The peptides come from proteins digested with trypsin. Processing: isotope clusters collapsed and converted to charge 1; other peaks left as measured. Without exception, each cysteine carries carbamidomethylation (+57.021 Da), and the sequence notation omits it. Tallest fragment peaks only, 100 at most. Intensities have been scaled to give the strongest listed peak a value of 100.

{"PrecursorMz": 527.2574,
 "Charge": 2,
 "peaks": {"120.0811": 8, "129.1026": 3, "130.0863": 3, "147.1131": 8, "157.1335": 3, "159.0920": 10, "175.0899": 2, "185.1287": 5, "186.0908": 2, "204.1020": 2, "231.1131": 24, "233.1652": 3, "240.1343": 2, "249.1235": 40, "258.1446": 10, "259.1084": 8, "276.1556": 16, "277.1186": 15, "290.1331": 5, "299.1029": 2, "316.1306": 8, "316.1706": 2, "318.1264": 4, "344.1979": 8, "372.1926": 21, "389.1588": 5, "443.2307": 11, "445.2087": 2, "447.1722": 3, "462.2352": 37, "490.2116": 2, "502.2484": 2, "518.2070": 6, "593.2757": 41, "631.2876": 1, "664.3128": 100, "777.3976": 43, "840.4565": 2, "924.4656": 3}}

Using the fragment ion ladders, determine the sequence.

Precursor m/z = 527.2574, charge = 2+, neutral mass = 1052.500 Da.

y series, read from the C-terminus, beginning at water plus a proton (19.018):
y1 147.1131: +128.0953 = K
y2 276.1556: +129.0425 = E
y3 462.2352: +186.0796 = W
y4 593.2757: +131.0405 = M
y5 664.3128: +71.0371 = A
y6 777.3976: +113.0848 = L/I
y7 924.4656: +147.0680 = F
MH+ - last y ion: 129.04 = E

The sequence assigned to this spectrum is EFIAMWEK, and its computed mass is 1052.500 Da. The masses do not tell L from I, so that choice is not read from the ladders.

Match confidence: 99%
Annotation: 147.1131 is y1, 276.1556 is y2, 462.2352 is y3, 593.2757 is y4, 664.3128 is y5, 777.3976 is y6, 924.4656 is y7, 277.1186 is b2, 129.1026 is y1-H2O, 130.0863 is y1-NH3, 258.1446 is y2-H2O, 445.2087 is y3-NH3, 259.1084 is b2-H2O, 372.1926 is b3-H2O, 443.2307 is b4-H2O, 249.1235 is a2, 157.1335 is internal IA-CO, 185.1287 is internal IA, 290.1331 is internal MW-CO, 316.1306 is internal WE, 316.1706 is internal IAM, 318.1264 is internal MW, 447.1722 is internal MWE, 502.2484 is internal IAMW, 518.2070 is internal AMWE, 120.0811 is immonium F, 159.0920 is immonium W